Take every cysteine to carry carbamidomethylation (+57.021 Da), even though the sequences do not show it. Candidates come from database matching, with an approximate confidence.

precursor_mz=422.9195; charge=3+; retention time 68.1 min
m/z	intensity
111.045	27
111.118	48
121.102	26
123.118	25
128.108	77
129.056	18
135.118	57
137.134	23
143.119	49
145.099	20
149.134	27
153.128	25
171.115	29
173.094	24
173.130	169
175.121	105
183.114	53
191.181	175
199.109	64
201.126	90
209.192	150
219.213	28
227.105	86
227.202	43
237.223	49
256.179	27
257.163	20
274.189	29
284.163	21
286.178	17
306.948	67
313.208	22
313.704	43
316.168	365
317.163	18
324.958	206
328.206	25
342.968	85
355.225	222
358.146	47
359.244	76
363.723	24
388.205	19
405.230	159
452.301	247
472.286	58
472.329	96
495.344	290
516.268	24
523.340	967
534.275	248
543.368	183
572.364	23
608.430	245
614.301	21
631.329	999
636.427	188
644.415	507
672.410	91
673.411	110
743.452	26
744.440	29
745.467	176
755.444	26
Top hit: RVPVALPEMVR (prob. 99%)
PTMs: none; Formula: C56H99N17O14S; Monoisotopic mass: 1265.7278 Da; Mass error: +7.0 ppm; Bonds covered: 8 of 10; Source protein: Spermatogenesis-associated protein 20 (SPATA20, Q8TB22); Measured neutral mass: 1265.737 Da; Residues whose order the peaks leave open: R1-V2, P3-V4
Assignments: 175.121 (y1+ +R), 274.189 (y2+ +V), 405.230 (y3+ +M), 534.275 (y4+ +E), 631.329 (y5+ +P), 316.168 (y5++), 256.179 (b2+ +RV), 452.301 (b4+ +PV), 523.340 (b5+ +A), 636.427 (b6+ +L), 257.163 (y2-NH3+), 388.205 (y3-NH3+), 516.268 (y4-H2O+), 614.301 (y5-NH3+), 495.344 (a5+), 608.430 (a6+), 143.119 (internal-VA-CO), 171.115 (internal-VA), 199.109 (internal-PE-CO), 227.105 (internal-PE), 358.146 (internal-PEM)
Looks chimeric with: VTTALLAR, 2+, precursor 422.77. Ions: 201.126 (b2+), 359.244 (y3+), 472.329 (y4+), 543.368 (y5+), 644.415 (y6+), 745.467 (y7+)

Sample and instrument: Organism(s): Homo sapiens. The peptides result from digestion with trypsin. The technique used to fragment the peptides was HCD.